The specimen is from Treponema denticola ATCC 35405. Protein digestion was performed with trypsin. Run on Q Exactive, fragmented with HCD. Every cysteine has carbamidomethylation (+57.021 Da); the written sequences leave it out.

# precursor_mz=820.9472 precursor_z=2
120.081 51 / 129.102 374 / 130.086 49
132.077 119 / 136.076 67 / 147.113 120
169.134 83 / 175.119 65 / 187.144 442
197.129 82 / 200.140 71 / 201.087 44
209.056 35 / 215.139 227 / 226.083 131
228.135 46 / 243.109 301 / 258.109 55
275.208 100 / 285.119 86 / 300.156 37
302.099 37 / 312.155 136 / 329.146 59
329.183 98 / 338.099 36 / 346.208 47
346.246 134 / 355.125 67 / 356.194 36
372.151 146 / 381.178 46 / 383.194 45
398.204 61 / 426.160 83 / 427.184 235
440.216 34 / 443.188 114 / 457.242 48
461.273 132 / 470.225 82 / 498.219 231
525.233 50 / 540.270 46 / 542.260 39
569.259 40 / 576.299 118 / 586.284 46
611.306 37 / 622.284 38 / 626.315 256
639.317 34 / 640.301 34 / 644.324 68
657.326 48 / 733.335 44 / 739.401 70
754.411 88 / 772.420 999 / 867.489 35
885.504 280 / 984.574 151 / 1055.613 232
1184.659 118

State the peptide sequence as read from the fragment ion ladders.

In neutral form, the 2+ precursor at m/z 820.9472 has a mass of 1639.880 Da.

From a start of water plus a proton (19.018), the y ions read from the C-terminal end:
y1 147.113: +128.095 = K
y2 275.208: +128.095 = K
y3 346.246: +71.038 = A
y4 461.273: +115.027 = D
y5 576.299: +115.026 = D
y7 772.420: +196.121 = a gap that could be P + V
y8 885.504: +113.084 = L/I
y9 984.574: +99.070 = V
y10 1055.613: +71.039 = A
y11 1184.659: +129.046 = E
Spacing between the final y ion and MH+: 456.23 = a stretch of undetermined residues

b series, read from the N-terminus, beginning at a proton (1.007):
b2 215.139: +214.132 = a gap that could be L/I + T
b3 329.183: +114.044 = N
b4 457.242: +128.059 = Q
b5 586.284: +129.042 = E
b6 657.326: +71.042 = A

From these steps alone: <214.132>NQEAVL<196.121>DDAKK. L = Leu or Ile.

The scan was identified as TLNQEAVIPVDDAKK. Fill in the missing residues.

Gap 214.132 -> TL (214.132)
Gap 196.121 -> PV (196.121)
Peptide mass: 1639.878 Da (calculated).

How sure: almost certain, 99%
Labelled peaks: y1-H2O = 129.102, y1-NH3 = 130.086, y1 = 147.113, a2 = 187.144, b2-H2O = 197.129, int(AK) = 200.140, int(EA) = 201.087, b2 = 215.139, int(LN) = 228.135, int(NQ) = 243.109, int(QE) = 258.109, y2 = 275.208, int(EAV) = 300.156, int(DDA) = 302.099, b3-NH3 = 312.155, int(QEA) = 329.146, b3 = 329.183, y3 = 346.246, int(LNQ) = 356.194, int(NQE) = 372.151, int(PVDD) = 427.184, b4-NH3 = 440.216, int(NQEA) = 443.188, b4 = 457.242, y4 = 461.273, int(PVDDA) = 498.219, b5-NH3 = 569.259, y5 = 576.299, b5 = 586.284, int(PVDDAK) = 626.315, b6-H2O = 639.317, b6-NH3 = 640.301, b6 = 657.326, y7-H2O = 754.411, y7 = 772.420, y8-H2O = 867.489, y8 = 885.504, y9 = 984.574, y10 = 1055.613, y11 = 1184.659